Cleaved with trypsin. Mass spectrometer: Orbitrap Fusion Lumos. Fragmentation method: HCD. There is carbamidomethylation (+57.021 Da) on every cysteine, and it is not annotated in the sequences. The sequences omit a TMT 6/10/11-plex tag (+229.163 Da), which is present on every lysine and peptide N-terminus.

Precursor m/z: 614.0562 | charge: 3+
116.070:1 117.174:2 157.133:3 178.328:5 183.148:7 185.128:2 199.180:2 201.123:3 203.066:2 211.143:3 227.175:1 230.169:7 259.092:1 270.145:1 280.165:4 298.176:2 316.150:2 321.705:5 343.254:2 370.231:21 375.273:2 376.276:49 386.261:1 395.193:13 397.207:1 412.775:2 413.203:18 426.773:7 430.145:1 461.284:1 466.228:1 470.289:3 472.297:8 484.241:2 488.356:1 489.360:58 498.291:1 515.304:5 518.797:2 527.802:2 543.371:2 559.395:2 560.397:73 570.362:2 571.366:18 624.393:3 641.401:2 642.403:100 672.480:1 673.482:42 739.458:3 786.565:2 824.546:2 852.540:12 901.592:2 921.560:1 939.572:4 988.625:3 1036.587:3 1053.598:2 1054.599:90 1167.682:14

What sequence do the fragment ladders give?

Precursor m/z 614.0562, charge 3+, neutral mass 1839.147 Da.

For the y series, read from the C-terminus and start from water plus a proton (19.018):
y1 376.276: +357.258 = K(+229.16)
y2 489.360: +113.084 = L/I
y3 560.397: +71.037 = A
y4 673.482: +113.085 = L/I
y5 786.565: +113.083 = L/I
y6 901.592: +115.027 = D
y7 988.625: +87.033 = S
Delta (MH+ - last y): 851.53 = a gap (residues unknown)

b series, read from the N-terminus, beginning at a proton (1.007):
b1 343.254: +342.247 = L/I with the terminal +229.16
b2 472.297: +129.043 = E
b3 571.366: +99.069 = V
b4 642.403: +71.037 = A
b5 739.458: +97.055 = P
b6 852.540: +113.082 = L/I
b7 939.572: +87.032 = S
b8 1054.599: +115.027 = D
b9 1167.682: +113.083 = L/I

Answer: the peptide is LEVAPISDIIAIK, with calculated mass 1839.149 Da. Telling L from I takes more than these masses.

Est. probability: 99%
Fragment annotation: 157.133 [int(IA-CO)], 183.148 [int(PI-CO)], 185.128 [int(IA)], 199.180 [int(II-CO)], 201.123 [int(IS)], 203.066 [int(SD)], 211.143 [int(PI)], 227.175 [int(II)], 230.169 [tag ion], 280.165 [int(PIS-H2O)], 298.176 [int(PIS)], 316.150 [int(ISD)], 343.254 [b1], 376.276 [y1], 397.207 [int(EVAP)], 413.203 [int(PISD)], 472.297 [b2], 489.360 [y2], 543.371 [a3], 560.397 [y3], 571.366 [b3], 624.393 [b4-H2O], 642.403 [b4], 673.482 [y4], 739.458 [b5], 786.565 [y5], 824.546 [a6], 852.540 [b6], 901.592 [y6], 921.560 [b7-H2O], 939.572 [b7], 988.625 [y7], 1036.587 [b8-H2O], 1054.599 [b8], 1167.682 [b9]